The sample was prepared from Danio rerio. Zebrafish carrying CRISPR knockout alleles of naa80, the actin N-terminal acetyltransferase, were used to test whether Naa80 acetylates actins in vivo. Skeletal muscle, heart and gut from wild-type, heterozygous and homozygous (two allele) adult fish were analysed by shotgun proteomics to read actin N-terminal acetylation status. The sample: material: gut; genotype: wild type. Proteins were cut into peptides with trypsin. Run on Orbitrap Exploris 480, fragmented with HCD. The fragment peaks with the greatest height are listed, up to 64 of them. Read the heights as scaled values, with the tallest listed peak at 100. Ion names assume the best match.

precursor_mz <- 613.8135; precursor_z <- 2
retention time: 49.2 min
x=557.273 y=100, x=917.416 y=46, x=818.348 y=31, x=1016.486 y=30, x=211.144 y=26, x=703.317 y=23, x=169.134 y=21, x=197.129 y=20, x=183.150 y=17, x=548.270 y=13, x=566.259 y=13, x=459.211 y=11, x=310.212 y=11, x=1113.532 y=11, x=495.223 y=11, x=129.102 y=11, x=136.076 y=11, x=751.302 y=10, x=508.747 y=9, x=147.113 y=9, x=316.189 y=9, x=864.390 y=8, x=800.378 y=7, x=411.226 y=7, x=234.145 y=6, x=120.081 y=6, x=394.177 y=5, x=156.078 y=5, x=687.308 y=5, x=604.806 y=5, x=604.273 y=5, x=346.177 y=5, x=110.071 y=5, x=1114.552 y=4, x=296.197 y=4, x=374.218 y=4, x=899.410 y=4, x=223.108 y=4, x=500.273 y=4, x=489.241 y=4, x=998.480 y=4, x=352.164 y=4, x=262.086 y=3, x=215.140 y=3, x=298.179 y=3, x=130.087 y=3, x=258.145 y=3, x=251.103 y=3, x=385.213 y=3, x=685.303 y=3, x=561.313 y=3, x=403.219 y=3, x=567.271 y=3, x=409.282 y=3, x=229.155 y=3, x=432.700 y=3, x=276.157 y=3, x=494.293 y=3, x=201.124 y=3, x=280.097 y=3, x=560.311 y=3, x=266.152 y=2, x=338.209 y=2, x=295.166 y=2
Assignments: H immonium 110.07; y(1)-H2O+ 129.10; y(1)-NH3+ 130.09; y(1)+ 147.11; internal-PV-CO 169.13; a(2)+ 183.15; internal-PV 197.13; b(2)+ 211.14; y(2)+ 234.15; internal-TC(+57.02) 262.09; internal-PVV 296.20; b(3)+ 310.21; y(6)++ 352.16; y(3)+ 394.18; b(4)+ 409.28; internal-PVVD 411.23; y(8)++ 459.21; y(4)+ 495.22; y(9)++ 508.75; y(10)-H2O++ 548.27; y(10)++ 557.27; y(5)+ 566.26; prec-H2O++ 604.81; y(6)-H2O+ 685.30; y(6)+ 703.32; y(7)+ 818.35; y(8)-H2O+ 899.41; y(8)+ 917.42; y(9)-H2O+ 998.48; y(9)+ 1016.49; y(10)+ 1113.53
Top hit: LPVVDHATC(+57.02)SK
Reliability: firm, 99%
Modified residues: carbamidomethylation on C9
Elemental formula: C52H87N15O17S
Monoisotopic mass: 1225.6125 Da
Precursor error: -0.0 ppm
Intensity explained: 77%
Backbone bonds with an ion: 10 of 10
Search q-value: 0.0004
From protein: pancreatic elastase II (ela2l, Q7SZ51)
Position in protein: 176-186
Peptide ends: one end was not made by the enzyme
Order not shown by the fragments: none